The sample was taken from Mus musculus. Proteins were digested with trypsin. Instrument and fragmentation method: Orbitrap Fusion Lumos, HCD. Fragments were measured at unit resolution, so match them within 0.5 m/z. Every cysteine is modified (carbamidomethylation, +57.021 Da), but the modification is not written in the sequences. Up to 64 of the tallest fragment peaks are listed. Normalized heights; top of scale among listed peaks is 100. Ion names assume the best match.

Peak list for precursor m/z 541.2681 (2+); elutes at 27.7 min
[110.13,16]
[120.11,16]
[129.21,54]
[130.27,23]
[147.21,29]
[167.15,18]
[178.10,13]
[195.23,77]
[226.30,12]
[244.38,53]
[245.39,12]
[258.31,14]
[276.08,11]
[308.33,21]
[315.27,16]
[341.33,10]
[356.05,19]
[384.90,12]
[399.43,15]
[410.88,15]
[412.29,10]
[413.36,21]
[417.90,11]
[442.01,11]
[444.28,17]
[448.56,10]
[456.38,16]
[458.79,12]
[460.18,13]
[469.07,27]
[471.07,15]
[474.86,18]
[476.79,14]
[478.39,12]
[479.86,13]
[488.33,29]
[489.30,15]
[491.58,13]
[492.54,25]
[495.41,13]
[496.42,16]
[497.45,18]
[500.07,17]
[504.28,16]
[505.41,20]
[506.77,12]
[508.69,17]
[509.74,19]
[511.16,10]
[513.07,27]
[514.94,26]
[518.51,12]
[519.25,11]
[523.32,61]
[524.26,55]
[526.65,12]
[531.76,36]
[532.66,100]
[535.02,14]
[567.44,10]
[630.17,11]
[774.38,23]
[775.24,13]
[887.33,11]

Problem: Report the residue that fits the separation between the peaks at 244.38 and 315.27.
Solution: Observed 70.89, residue mass 71.04, matched to alanine (A).

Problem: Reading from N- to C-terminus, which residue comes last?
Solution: Lysine, symbol K.

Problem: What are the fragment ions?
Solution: y1 +K at 147.21 | y2 +P at 244.38 | y3 +A at 315.27 | y4 +E at 444.28 | y7 +SNE at 774.38 | y9²⁺ +HL at 513.07 | b2 +GH at 195.23 | b3 +L at 308.33 | y1-H2O at 129.21 | y2-H2O at 226.30 | a2 at 167.15 | precursor-H2O²⁺ at 532.66 | Imm-H at 110.13 | y7 iso1 at 775.24

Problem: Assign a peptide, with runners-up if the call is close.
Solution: GHLSNEEAPK (0.99)

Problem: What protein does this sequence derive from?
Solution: Death-inducer obliterator 1 (Dido1, Q8C9B9), residues 5 to 14.

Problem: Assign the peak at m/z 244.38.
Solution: You are looking at y2 at m/z 244.38, which corresponds to the last 2 residues (PK), charge 1+.

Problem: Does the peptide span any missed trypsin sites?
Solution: There are none.